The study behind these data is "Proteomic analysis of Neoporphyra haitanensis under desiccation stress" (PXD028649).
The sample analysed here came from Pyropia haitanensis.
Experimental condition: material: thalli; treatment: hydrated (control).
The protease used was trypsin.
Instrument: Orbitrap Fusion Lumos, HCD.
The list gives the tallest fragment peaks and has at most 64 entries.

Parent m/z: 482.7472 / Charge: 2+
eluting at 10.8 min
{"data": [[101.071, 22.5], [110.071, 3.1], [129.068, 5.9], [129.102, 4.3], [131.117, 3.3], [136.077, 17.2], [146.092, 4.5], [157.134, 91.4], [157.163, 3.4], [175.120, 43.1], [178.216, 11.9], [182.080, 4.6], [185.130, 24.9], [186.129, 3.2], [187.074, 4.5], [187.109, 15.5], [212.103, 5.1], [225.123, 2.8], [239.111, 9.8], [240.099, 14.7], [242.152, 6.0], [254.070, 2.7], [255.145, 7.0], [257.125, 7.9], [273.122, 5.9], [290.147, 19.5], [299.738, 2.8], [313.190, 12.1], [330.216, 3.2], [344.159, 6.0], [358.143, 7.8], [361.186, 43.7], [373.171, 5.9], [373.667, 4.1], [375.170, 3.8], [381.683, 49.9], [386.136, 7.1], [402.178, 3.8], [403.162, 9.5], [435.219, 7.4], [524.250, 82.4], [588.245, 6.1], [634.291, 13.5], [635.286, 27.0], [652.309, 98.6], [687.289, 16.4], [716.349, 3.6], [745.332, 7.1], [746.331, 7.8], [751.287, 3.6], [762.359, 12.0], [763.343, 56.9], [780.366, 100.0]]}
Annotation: [(175.120, "y1"), (290.147, "y2"), (361.186, "y3"), (524.250, "y4"), (652.309, "y5"), (780.366, "y6"), (185.130, "b2"), (313.190, "b3"), (273.122, "y2-NH3"), (344.159, "y3-NH3"), (634.291, "y5-H2O"), (635.286, "y5-NH3"), (762.359, "y6-H2O"), (763.343, "y6-NH3"), (381.683, "y6-H2O++"), (157.134, "a2"), (187.074, "AD internal"), (242.152, "LQ internal"), (257.125, "QQ internal"), (101.071, "Q immonium"), (136.077, "Y immonium")]
Possible sequences:
- ALQQYADR: high, 99%
Molecular formula: C41H65N13O14
Matched intensity: 79%
Bond coverage: 6 of 7
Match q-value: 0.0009
Protein match: Uncharacterized protein (I4F81_004135, A0ACC3BV56)